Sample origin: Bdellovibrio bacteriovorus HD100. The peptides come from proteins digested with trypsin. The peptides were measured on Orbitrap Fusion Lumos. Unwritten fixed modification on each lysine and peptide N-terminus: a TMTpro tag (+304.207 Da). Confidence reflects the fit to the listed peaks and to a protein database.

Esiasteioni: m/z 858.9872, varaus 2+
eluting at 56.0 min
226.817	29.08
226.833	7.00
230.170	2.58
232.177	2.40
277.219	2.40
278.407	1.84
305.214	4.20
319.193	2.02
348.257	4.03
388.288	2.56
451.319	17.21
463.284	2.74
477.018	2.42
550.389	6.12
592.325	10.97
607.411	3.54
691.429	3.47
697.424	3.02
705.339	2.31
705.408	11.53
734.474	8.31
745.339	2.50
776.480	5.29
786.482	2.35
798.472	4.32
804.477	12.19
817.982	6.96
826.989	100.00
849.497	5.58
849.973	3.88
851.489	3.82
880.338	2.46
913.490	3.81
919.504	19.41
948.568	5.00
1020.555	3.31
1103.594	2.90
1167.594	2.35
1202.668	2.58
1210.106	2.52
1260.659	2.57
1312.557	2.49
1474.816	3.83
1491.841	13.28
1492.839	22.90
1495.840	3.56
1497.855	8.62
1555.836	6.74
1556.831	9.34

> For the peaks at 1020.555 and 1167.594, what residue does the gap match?
The gap is 147.039, which matches methionine (M) with oxidation, residue mass 147.035.

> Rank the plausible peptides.
GTEIVDTM(ox)VK
Posterior probability: 0.99

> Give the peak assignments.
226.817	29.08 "none"
226.833	7.00 "none"
230.170	2.58 "none"
232.177	2.40 "none"
277.219	2.40 "none"
278.407	1.84 "none"
305.214	4.20 "whole tag"
319.193	2.02 "none"
348.257	4.03 "none"
388.288	2.56 "none"
451.319	17.21 "y1"
463.284	2.74 "b2"
477.018	2.42 "none"
550.389	6.12 "y2"
592.325	10.97 "b3"
607.411	3.54 "none"
691.429	3.47 "none"
697.424	3.02 "y3"
705.339	2.31 "none"
705.408	11.53 "b4"
734.474	8.31 "y4-CH4SO"
745.339	2.50 "none"
776.480	5.29 "a5"
786.482	2.35 "none"
798.472	4.32 "y4"
804.477	12.19 "b5"
817.982	6.96 "none"
826.989	100.00 "precursor-CH4SO^2"
849.497	5.58 "y5-CH4SO"
849.973	3.88 "none"
851.489	3.82 "none"
880.338	2.46 "none"
913.490	3.81 "y5"
919.504	19.41 "b6"
948.568	5.00 "y6-CH4SO"
1020.555	3.31 "b7"
1103.594	2.90 "b8-CH4SO"
1167.594	2.35 "b8"
1202.668	2.58 "none"
1210.106	2.52 "none"
1260.659	2.57 "none"
1312.557	2.49 "none"
1474.816	3.83 "none"
1491.841	13.28 "none"
1492.839	22.90 "none"
1495.840	3.56 "none"
1497.855	8.62 "none"
1555.836	6.74 "none"
1556.831	9.34 "none"

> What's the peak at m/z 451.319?
m/z 451.319 represents y1, namely the last residue (K), charge 1+.

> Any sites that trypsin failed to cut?
It has none.

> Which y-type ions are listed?
y1, y2, y3, y4 and y5.

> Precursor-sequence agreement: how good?
A theoretical m/z of 858.9885 puts the error at -1.5 ppm.